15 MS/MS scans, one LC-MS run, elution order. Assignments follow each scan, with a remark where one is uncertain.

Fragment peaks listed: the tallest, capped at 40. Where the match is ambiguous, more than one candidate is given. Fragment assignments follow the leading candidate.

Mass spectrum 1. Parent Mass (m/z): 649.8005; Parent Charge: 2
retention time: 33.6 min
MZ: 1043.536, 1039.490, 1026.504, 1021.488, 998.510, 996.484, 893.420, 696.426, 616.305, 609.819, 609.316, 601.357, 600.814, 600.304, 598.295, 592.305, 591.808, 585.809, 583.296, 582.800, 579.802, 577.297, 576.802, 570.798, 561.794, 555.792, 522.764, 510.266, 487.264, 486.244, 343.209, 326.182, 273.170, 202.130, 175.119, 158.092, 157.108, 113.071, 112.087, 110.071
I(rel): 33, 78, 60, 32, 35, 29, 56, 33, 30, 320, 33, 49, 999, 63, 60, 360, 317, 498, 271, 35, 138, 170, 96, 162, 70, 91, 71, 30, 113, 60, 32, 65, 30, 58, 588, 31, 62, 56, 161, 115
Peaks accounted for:
mz,ion
175.12,y1 +R
343.21,y3 +PA
487.26,y5 +GS
616.31,y6 +E
202.13,b1 +(itraq4)-G
273.17,b2 +A
157.11,y1-H2O
158.09,y1-NH3
326.18,y3-NH3
598.30,y6-H2O
1026.50,b10-H3PO4
600.81,parent-H3PO4++
112.09,Imm-R-NH3
Assignment: (itraq4)-GAS(ph)SREGSPAR (60%) / (itraq4)-GASS(ph)REGSPAR (40%)

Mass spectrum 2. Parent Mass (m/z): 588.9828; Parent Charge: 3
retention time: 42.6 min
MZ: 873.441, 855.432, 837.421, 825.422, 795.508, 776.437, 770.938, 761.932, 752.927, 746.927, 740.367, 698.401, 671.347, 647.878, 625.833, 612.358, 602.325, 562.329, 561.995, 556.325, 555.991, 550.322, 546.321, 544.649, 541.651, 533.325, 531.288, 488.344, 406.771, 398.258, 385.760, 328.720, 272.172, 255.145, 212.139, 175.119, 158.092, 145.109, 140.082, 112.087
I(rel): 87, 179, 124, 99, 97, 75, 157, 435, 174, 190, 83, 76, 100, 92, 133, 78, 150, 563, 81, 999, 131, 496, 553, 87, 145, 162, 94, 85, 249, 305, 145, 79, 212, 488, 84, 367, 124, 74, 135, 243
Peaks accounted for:
mz,ion
175.12,y1 +R
272.17,y2 +P
531.29,y5 +SAT
602.33,y6 +A
488.34,b2 +(itraq4)-K(itraq4)A
328.72,b4++ +PA
406.77,b5++ +R
158.09,y1-NH3
255.15,y2-NH3
671.35,y7-H3PO4
855.43,y9-H3PO4
625.83,y13-H3PO4++
795.51,b5-NH3
398.26,b5-NH3++
533.33,b8-H3PO4++
612.36,b10-H3PO4++
647.88,b11-H3PO4++
698.40,b12-H3PO4++
746.93,b13-H3PO4++
556.33,parent-H3PO4+++
112.09,Imm-R-NH3
145.11,whole tag
Assignment: (itraq4)-K(itraq4)APARPSS(ph)ASATPR (95%)

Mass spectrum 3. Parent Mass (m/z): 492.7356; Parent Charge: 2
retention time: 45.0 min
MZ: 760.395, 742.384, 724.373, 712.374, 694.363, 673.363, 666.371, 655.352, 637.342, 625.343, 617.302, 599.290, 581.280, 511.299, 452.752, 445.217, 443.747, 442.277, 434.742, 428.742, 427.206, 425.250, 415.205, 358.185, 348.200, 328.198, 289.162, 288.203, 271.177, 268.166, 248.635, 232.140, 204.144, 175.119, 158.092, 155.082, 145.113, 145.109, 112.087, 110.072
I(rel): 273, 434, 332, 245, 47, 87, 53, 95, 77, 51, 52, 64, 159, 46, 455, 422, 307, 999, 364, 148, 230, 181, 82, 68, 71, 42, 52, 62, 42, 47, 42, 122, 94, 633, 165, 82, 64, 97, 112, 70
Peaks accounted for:
mz,ion
175.12,y1 +R
288.20,y2 +L
442.28,y4 +PG
232.14,b1 +(itraq4)-S
289.16,b2 +G
158.09,y1-NH3
271.18,y2-NH3
328.20,y3-NH3
425.25,y4-NH3
511.30,y5-H3PO4
655.35,y7-H3PO4
358.19,b3-H2O
445.22,b4-H3PO4
599.29,b6-H3PO4
712.37,b7-H3PO4
204.14,a1
348.20,a3
443.75,parent-H3PO4++
155.08,internal PG
268.17,internal PGL
112.09,Imm-R-NH3
145.11,whole tag
Assignment: (itraq4)-SGSS(ph)PGLR (90%) / (itraq4)-SGS(ph)SPGLR (10%)

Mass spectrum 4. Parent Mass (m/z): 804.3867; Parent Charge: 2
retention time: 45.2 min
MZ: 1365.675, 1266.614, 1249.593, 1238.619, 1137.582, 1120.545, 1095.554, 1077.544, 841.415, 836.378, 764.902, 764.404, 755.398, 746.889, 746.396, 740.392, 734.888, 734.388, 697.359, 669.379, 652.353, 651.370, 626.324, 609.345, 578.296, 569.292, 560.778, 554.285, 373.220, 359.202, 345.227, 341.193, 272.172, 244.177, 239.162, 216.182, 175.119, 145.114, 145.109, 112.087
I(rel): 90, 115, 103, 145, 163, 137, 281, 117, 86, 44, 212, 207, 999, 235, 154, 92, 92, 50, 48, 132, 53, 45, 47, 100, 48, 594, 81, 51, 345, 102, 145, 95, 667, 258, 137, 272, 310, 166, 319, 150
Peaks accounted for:
mz,ion
175.12,y1 +R
272.17,y2 +P
359.20,y3 +S
669.38,y6 +PGR
836.38,y7 +S(ph)
244.18,b1 +(itraq4)-V
373.22,b2 +E
341.19,y3-H2O
651.37,y6-H2O
652.35,y6-NH3
1137.58,y11-H3PO4
569.29,y11-H3PO4++
1266.61,y12-H3PO4
626.32,b5-H2O
841.42,b7-H3PO4
1238.62,b11-H3PO4
216.18,a1
345.23,a2
755.40,parent-H3PO4++
112.09,Imm-R-NH3
145.11,whole tag
Assignment: (itraq4)-VEPSSQS(ph)PGRSPR (95%)

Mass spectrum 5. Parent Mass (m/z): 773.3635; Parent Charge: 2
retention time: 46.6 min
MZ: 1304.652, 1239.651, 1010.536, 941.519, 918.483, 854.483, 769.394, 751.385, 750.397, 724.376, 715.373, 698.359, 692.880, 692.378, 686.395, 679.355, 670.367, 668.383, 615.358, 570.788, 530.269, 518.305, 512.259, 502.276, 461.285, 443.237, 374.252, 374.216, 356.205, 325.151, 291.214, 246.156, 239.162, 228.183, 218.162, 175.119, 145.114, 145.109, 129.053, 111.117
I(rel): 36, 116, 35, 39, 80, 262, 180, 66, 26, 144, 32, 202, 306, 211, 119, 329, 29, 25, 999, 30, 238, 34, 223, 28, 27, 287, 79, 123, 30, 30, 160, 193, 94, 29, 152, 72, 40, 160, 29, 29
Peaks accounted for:
mz,ion
291.21,y1 +K(itraq4)
679.36,y5
750.40,y6 +A
918.48,y8 +PA
246.16,b1 +(itraq4)-T
374.22,b2 +Q
374.25,y2-CH4SO
461.29,y3-CH4SO
518.31,y4-CH4SO
615.36,y5-CH4SO
686.40,y6-CH4SO
854.48,y8-CH4SO
941.52,y9-CH4SO
356.21,b2-H2O
443.24,b3-H3PO4
530.27,b4-H3PO4
698.36,b6-H3PO4
769.39,b7-H3PO4
218.16,a1
724.38,parent-H3PO4++
145.11,whole tag
Assignment: (itraq4)-TQS(ph)SPAAPGSM(ox)K(itraq4) (50%) / (itraq4)-TQSS(ph)PAAPGSM(ox)K(itraq4) (50%)

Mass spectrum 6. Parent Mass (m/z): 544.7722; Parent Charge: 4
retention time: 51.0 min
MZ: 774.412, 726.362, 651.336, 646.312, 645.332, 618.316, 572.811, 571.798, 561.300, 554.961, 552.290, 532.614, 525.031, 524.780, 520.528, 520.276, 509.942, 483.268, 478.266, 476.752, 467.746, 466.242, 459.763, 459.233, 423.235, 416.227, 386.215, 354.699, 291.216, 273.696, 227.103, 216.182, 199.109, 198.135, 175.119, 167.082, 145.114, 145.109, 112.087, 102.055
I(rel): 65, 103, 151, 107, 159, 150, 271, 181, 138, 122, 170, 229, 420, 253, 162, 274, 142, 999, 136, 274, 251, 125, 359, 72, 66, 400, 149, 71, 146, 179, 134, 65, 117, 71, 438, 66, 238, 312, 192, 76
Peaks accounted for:
mz,ion
175.12,y1 +R
386.22,y3 +PN
483.27,y4 +P
416.23,b3 +(itraq4)-VGD
646.31,b5 +TE
459.76,b6++ +K(itraq4)
572.81,b8++ +PE
466.24,y4-NH3
552.29,y5-H3PO4
354.70,y6-H3PO4++
467.75,y8-H3PO4++
216.18,a1
520.28,parent-H3PO4++++
199.11,internal PE-CO
227.10,internal PE
102.06,Imm-E
112.09,Imm-R-NH3
145.11,whole tag
520.53,parent-H3PO4++++ isotope
Assignment: (itraq4)-VGDTEK(itraq4)PEPERS(ph)PPNR (99%)

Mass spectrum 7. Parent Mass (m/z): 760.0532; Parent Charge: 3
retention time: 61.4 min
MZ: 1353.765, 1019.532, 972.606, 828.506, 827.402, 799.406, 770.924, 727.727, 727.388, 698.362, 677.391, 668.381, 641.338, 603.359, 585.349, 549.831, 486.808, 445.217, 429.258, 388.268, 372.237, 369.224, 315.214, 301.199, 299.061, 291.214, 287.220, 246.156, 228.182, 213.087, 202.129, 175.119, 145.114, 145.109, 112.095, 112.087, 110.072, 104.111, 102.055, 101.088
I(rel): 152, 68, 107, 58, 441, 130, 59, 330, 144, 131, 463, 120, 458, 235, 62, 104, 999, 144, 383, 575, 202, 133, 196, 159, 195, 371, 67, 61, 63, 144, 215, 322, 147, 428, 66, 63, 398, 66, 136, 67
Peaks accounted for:
mz,ion
291.21,y1 +K(itraq4)
388.27,y2 +P
603.36,y5 +GGT
972.61,y7 +PK(itraq4)
486.81,y7++
202.13,b1 +(itraq4)-G
315.21,b2 +L
372.24,b3 +G
429.26,b4 +G
641.34,b6 +PD
698.36,b7 +G
827.40,b8 +E
585.35,y5-H2O
549.83,y9-H3PO4++
1353.77,y12-H3PO4
677.39,y12-H3PO4++
287.22,a2
799.41,a8
727.39,parent-H3PO4+++
213.09,internal PD
102.06,Imm-E
145.11,whole tag
727.73,parent-H3PO4+++ isotope
Assignment: (itraq4)-GLGGPDGEPASGS(ph)PK(itraq4)GGTPK(itraq4) (95%) / (itraq4)-GLGGPDGEPAS(ph)GSPK(itraq4)GGTPK(itraq4) (5%)

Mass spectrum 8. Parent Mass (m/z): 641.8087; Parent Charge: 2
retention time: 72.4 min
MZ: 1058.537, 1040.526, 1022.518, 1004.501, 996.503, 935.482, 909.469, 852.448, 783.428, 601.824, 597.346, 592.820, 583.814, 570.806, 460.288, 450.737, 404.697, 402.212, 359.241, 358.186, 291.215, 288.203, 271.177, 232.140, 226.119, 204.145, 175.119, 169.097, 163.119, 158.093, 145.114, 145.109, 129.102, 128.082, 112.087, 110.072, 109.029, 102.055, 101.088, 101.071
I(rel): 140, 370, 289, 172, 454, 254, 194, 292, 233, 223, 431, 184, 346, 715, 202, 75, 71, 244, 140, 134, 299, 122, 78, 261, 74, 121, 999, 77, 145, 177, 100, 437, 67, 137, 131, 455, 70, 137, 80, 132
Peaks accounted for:
mz,ion
175.12,y1 +R
288.20,y2 +L
359.24,y3 +A
460.29,y4 +T
597.35,y5 +H
783.43,y6 +W
232.14,b1 +(itraq4)-S
158.09,y1-NH3
271.18,y2-NH3
852.45,y7-H3PO4
402.21,b3-H3PO4
204.15,a1
592.82,parent-H3PO4++
110.07,Imm-H
112.09,Imm-R-NH3
145.11,whole tag
Assignment: (itraq4)-STS(ph)WHTALR (99%)

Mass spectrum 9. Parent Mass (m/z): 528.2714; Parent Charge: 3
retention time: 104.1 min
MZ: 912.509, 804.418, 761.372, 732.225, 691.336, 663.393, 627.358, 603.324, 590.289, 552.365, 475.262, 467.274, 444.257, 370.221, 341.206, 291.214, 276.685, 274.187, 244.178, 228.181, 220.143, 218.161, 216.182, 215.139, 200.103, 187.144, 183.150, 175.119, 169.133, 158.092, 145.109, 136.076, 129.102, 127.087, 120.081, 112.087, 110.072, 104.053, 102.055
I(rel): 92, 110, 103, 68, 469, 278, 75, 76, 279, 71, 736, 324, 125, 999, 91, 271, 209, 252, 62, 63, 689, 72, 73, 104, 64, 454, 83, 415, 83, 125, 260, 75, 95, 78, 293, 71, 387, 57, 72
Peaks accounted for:
mz,ion
175.12,y1 +R
475.26,y4 +AQT
590.29,y5 +D
691.34,y6 +T
804.42,y7 +L
244.18,b1 +(itraq4)-V
158.09,y1-NH3
370.22,b3-H3PO4
467.27,b4-H3PO4
761.37,b6-H2O
216.18,a1
187.14,internal LT-CO
200.10,internal AQ
215.14,internal LT
112.09,Imm-R-NH3
145.11,whole tag
Assignment: (itraq4)-VGS(ph)PLTLTDAQTR (99%)

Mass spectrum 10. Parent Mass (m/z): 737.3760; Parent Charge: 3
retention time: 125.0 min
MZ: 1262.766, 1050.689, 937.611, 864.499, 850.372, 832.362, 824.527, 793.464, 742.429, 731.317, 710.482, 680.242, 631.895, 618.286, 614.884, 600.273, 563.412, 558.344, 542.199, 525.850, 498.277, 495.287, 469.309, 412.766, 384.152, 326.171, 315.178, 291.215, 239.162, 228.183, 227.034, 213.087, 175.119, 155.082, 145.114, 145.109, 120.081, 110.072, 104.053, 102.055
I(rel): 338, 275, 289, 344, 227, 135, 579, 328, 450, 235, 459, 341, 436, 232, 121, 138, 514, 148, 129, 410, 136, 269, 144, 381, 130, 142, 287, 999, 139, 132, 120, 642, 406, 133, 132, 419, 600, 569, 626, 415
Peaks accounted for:
mz,ion
291.22,y1 +K(itraq4)
563.41,y2 +K(itraq4)
710.48,y3 +F
824.53,y4 +N
412.77,y4++
937.61,y5 +L
469.31,y5++
1050.69,y6 +L
525.85,y6++
1262.77,y8 +PD
631.90,y8++
542.20,b3 +(itraq4)-ST(ph)E
315.18,b2-H3PO4
618.29,b5-H3PO4
850.37,b7-H3PO4
213.09,internal PD
326.17,internal PDL
102.06,Imm-E
104.05,Imm-M
120.08,Imm-F
145.11,whole tag
Assignment: (itraq4)-ST(ph)ESSMTPDLLNFK(itraq4)K(itraq4) (45%) / (itraq4)-S(ph)TESSMTPDLLNFK(itraq4)K(itraq4) (40%) / (itraq4)-STES(ph)SMTPDLLNFK(itraq4)K(itraq4) (5%)

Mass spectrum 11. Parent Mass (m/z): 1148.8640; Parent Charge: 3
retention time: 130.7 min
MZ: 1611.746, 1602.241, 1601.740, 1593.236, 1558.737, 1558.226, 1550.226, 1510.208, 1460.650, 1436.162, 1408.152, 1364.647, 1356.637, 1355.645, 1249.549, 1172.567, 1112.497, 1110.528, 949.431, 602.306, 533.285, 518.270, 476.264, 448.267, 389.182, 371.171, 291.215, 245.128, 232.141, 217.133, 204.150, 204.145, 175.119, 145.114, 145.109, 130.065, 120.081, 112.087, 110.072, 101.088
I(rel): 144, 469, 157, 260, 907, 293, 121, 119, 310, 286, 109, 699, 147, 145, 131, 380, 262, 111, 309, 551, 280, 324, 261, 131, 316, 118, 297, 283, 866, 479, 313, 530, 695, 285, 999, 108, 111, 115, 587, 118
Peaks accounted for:
mz,ion
175.12,y1 +R
518.27,y4 +NQT
949.43,y9
1112.50,y10 +Y
1249.55,y11 +H
1460.65,y13 +PN
232.14,b1 +(itraq4)-S
476.26,b3 +PF
533.29,b4 +G
1172.57,y21-NH3++
1364.65,y25-NH3++
1436.16,y27-H3PO4++
1558.23,y29-H3PO4++
602.31,b5-H3PO4
204.15,a1
448.27,a3
217.13,internal PF-CO
245.13,internal PF
371.17,internal SWP
110.07,Imm-H
112.09,Imm-R-NH3
120.08,Imm-F
145.11,whole tag
1558.74,y29-H3PO4++ isotope
Assignment: (itraq4)-SPFGS(ph)PSAEALSSRLSWPNHYSGASENQTR (85%)

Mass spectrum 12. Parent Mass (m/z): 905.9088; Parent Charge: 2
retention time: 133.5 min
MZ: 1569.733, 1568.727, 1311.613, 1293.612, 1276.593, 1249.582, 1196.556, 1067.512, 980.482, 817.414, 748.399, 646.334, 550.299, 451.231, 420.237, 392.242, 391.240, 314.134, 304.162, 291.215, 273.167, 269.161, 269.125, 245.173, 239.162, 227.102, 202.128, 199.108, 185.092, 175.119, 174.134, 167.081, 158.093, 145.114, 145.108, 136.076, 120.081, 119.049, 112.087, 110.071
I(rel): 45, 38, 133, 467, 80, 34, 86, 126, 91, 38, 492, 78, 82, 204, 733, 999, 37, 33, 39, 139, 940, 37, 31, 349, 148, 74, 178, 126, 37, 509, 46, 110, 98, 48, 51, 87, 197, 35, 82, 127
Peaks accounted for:
mz,ion
175.12,y1 +R
304.16,y2 +E
451.23,y3 +F
550.30,y4 +V
748.40,y6 +PT
202.13,b1 +(itraq4)-G
273.17,b2 +A
420.24,b3 +F
646.33,b5 +PE
158.09,y1-NH3
817.41,y7-H3PO4
980.48,y8-H3PO4
1067.51,y9-H3PO4
1196.56,y10-H3PO4
1293.61,y11-H3PO4
174.13,a1
245.17,a2
392.24,a3
199.11,internal PT
227.10,internal PE
314.13,internal PES
112.09,Imm-R-NH3
120.08,Imm-F
136.08,Imm-Y
145.11,whole tag
Assignment: (itraq4)-GAFPESYS(ph)PTVFER (98%)

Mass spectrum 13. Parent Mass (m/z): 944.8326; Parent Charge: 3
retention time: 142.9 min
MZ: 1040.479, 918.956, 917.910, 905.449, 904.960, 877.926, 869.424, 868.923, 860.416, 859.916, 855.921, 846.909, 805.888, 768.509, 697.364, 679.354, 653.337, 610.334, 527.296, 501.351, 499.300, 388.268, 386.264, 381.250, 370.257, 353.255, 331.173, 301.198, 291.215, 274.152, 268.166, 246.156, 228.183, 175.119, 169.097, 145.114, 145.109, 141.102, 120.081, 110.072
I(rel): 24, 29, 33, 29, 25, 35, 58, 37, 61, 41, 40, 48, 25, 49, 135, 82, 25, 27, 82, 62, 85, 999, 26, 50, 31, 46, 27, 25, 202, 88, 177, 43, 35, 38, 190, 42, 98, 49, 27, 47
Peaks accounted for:
mz,ion
291.22,y1 +K(itraq4)
388.27,y2 +P
501.35,y3 +I
768.51,y6 +PAV
274.15,b1 +(itraq4)-E
331.17,b2 +G
527.30,b4 +PV
370.26,y2-H2O
610.33,b5-H2O
697.36,b6-H3PO4
877.93,b15-H3PO4++
917.91,b15-H2O++
246.16,a1
499.30,a4
141.10,internal PA-CO
169.10,internal PA
268.17,internal PAV
381.25,internal VIPA
120.08,Imm-F
145.11,whole tag
Assignment: (itraq4)-EGPVTS(ph)PPFRDSEQTVIPAVIPK(itraq4) (55%) / (itraq4)-EGPVTSPPFRDSEQT(ph)VIPAVIPK(itraq4) (15%) / (itraq4)-EGPVT(ph)SPPFRDSEQTVIPAVIPK(itraq4) (10%) / (itraq4)-EGPVTSPPFRDS(ph)EQTVIPAVIPK(itraq4) (10%)

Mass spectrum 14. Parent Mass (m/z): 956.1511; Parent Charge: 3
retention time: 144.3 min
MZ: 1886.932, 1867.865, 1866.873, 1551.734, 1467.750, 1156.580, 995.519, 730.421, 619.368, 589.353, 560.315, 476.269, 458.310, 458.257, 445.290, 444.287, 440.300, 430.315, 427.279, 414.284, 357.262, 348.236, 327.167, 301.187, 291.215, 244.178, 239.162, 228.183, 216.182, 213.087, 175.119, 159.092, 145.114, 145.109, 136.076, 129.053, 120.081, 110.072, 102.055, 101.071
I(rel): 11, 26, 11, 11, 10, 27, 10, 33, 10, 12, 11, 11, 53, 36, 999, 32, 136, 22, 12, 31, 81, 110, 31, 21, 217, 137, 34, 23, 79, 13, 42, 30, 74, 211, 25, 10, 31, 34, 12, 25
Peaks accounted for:
mz,ion
291.22,y1 +K(itraq4)
348.24,y2 +G
445.29,y3 +P
560.32,y4 +D
730.42,y6 +GL
244.18,b1 +(itraq4)-V
357.26,b2 +L
458.31,b3 +T
427.28,y3-H2O
440.30,b3-H2O
216.18,a1
430.32,a3
213.09,internal DP
327.17,internal PTQ
101.07,Imm-Q
159.09,Imm-W
145.11,whole tag
Assignment: (itraq4)-VLTPTQVMNRPSSIS(ph)WDGLDPGK(itraq4) (30%) / (itraq4)-VLTPT(ph)QVMNRPSSISWDGLDPGK(itraq4) (20%) / (itraq4)-VLTPTQVMNRPSS(ph)ISWDGLDPGK(itraq4) (20%) / (itraq4)-VLTPTQVMNRPS(ph)SISWDGLDPGK(itraq4) (15%)

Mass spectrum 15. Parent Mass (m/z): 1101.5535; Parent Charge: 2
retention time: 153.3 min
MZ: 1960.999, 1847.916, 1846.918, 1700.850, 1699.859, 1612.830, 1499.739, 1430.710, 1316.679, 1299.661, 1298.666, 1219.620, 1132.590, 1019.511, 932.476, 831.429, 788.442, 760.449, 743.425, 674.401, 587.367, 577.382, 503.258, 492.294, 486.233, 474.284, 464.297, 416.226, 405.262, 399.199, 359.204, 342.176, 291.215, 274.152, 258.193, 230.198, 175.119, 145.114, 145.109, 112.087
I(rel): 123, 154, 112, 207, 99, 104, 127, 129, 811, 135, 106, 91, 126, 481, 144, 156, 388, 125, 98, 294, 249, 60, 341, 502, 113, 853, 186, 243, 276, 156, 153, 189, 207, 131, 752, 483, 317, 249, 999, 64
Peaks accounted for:
mz,ion
175.12,y1 +R
359.20,y3 +PS
416.23,y4 +G
503.26,y5 +S
831.43,y8 +TNL
932.48,y9 +T
1019.51,y10 +S
1132.59,y11 +L
1219.62,y12 +S
1316.68,y13 +P
1430.71,y14 +N
258.19,b1 +(itraq4)-L
405.26,b2 +F
492.29,b3 +S
1699.86,b14
342.18,y3-NH3
399.20,y4-NH3
486.23,y5-NH3
1298.67,y13-H2O
1299.66,y13-NH3
1499.74,y15-H3PO4
1612.83,y16-H3PO4
1846.92,y18-H3PO4
474.28,b3-H2O
587.37,b4-H2O
674.40,b5-H3PO4
788.44,b6-H3PO4
230.20,a1
464.30,a3
112.09,Imm-R-NH3
145.11,whole tag
1847.92,y18-H3PO4 isotope
Assignment: (itraq4)-LFSLS(ph)NPSLSTTNLSGPSR (98%)

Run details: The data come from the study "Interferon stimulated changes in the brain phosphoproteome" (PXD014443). Biological source: Mus musculus. Sample conditions: material: primary astrocytes; extract: singly phosphorylated peptides; fraction: 2. Proteolysis: trypsin. Mass spectrometer: Q Exactive.